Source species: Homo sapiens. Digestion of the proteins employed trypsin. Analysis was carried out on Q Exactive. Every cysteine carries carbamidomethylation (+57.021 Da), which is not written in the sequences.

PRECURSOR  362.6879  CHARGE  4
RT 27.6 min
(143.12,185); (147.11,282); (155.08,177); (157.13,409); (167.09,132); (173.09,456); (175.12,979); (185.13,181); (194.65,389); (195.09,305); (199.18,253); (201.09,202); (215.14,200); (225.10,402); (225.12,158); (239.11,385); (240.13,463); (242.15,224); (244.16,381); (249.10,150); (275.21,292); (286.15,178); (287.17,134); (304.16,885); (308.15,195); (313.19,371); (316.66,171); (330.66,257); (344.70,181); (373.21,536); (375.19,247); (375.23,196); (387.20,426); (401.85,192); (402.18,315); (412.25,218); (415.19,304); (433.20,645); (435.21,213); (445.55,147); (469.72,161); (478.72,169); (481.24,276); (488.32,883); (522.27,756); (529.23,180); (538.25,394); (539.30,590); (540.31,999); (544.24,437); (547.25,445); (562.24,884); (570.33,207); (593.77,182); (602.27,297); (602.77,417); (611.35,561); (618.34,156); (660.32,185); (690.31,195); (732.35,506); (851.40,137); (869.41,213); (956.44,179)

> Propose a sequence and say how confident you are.
ILQHSHGIEEER
Est. probability: 98%
Alternatives: none close

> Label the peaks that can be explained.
{"175.12": "y1+", "199.18": "a2+", "286.15": "y2-H2O+", "304.16": "y2+", "387.20": "b7++", "415.19": "y3-H2O+", "433.20": "y3+", "435.21": "y7++", "445.55": "y11+++", "469.72": "y8-H2O++", "478.72": "y8++", "538.25": "y9-H2O++", "544.24": "y4-H2O+", "547.25": "y9++", "562.24": "y4+", "602.27": "y10-H2O++", "602.77": "y10-NH3++", "732.35": "y6+", "851.40": "y7-H2O+", "869.41": "y7+", "956.44": "y8+"}